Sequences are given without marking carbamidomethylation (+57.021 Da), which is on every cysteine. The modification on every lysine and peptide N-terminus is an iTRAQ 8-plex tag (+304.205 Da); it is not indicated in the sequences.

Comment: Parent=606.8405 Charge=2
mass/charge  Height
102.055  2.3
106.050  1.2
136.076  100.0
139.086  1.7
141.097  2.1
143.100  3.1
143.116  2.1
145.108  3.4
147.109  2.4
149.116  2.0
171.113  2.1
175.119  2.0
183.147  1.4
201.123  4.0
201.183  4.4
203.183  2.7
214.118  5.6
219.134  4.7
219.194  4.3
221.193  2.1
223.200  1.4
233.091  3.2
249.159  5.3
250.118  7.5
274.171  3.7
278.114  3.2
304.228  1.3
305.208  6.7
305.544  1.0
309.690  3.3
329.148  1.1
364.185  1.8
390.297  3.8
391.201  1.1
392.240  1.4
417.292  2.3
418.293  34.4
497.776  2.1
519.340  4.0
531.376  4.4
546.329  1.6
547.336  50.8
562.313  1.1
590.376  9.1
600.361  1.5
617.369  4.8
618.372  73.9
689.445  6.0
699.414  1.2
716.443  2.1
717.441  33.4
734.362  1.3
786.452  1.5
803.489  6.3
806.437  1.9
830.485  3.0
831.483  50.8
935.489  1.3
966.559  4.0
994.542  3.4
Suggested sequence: LEAVNYLS
Confidence: 99%
Also possible: none found
Mods: only the fixed ones; Formula: C48[13C]7H89N12[15N]O17; Share of listed intensity explained: 82%; Bond coverage: 7 of 7; Measured neutral mass: 1211.666 Da; Residues the ladder does not order: none
Peak identities: Y immonium at 136.08, b3 at 618.37, b2 at 547.34, b5 at 831.48, b1 at 418.29, b4 at 717.44, a3 at 590.38, int. NY-CO at 250.12, a5 at 803.49, a4 at 689.45, int. VN at 214.12, y2 at 219.13, y2-H2O at 201.12, a2 at 519.34, a1 at 390.30, b6 at 994.54, int. NY at 278.11, E immonium at 102.06, int. AV-CO at 143.12, int. AV at 171.11, y3-H2O at 364.19, b3-H2O at 600.36, y1 at 106.05

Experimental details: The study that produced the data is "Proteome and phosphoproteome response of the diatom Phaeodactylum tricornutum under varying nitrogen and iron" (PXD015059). In terms of species, the sample is from Phaeodactylum tricornutum. Recorded for this sample: material: cells. Proteins were cut into peptides with trypsin. Mass spectrometer: LTQ Orbitrap Velos.